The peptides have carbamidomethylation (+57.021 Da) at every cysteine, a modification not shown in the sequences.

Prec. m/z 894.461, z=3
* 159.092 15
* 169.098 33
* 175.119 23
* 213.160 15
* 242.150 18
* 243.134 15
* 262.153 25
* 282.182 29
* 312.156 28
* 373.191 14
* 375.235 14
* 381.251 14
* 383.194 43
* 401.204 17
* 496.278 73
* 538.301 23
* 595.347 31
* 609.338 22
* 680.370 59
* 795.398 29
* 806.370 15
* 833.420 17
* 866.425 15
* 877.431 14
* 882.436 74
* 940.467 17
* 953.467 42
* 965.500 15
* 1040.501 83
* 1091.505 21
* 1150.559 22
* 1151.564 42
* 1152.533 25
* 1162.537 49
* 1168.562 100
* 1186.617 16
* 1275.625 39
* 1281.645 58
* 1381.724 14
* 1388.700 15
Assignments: internal-PA = 169.098, y1 = 175.119, internal-IV = 213.160, internal-IQ = 242.150, y2 = 262.153, internal-PAI = 282.182, b3 = 312.156, y3 = 375.235, internal-PAIV = 381.251, b4 = 383.194, b5 = 496.278, y4 = 538.301, b6 = 595.347, y5 = 609.338, y6 = 680.370, y7 = 795.398, b9-H2O = 866.425, y8 = 882.436, y9 = 953.467, b10-H2O = 965.500, y10 = 1040.501, y11-H2O = 1150.559, y11 = 1168.562, y12 = 1281.645
Assignment: VDPAIVDSSVFGNVIQSASDAAYISR
Probability: 99%
Runners-up: -
Mods: none | Intensity explained: 72% | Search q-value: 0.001 | Residues the ladder does not order: V1-P3, D7-V14

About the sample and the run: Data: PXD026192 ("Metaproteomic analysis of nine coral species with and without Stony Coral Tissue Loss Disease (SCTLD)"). Sample details: organism: Diploria labyrinthiformis; material: coral nubbin (tissue with skeleton). The proteins were cleaved with trypsin. Mass spectrometer: Orbitrap Fusion Lumos.